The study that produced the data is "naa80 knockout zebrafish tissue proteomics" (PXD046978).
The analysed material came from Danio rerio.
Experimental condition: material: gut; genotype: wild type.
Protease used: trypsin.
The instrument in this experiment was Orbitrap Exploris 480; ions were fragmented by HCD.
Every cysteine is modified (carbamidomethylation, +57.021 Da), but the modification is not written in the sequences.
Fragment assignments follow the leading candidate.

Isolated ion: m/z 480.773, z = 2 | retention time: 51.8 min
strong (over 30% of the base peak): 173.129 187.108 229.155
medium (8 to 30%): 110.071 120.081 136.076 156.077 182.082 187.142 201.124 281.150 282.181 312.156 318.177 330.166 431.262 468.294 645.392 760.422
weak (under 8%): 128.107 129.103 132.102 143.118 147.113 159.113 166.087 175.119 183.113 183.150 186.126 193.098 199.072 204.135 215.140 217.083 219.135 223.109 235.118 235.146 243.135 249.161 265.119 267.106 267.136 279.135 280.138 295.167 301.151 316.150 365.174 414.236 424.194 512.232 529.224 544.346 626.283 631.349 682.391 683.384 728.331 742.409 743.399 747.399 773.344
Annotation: 129.10 [y1-H2O+], 147.11 [y1+], 173.13 [a2+], 183.11 [b2-H2O+], 186.13 [y2-H2O+], 187.11 [y2-NH3+], 187.14 [int. TI-CO], 199.07 [int. DT-H2O], 201.12 [b2+], 204.14 [y2+], 215.14 [int. TI], 217.08 [int. DT], 301.15 [y3-NH3+], 312.16 [int. IDT-H2O], 316.15 [b3+], 318.18 [y3+], 330.17 [int. IDT], 414.24 [y4-NH3+], 431.26 [y4+], 544.35 [y5+], 645.39 [y6+], 742.41 [y7-H2O+], 743.40 [y7-NH3+], 760.42 [y7+]
Plausible peptides:
1. SIDTIINGK 0.99
PTMs: none | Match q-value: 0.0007 | Neutral mass: 959.531 Da | Residues whose order the peaks leave open: S1-I2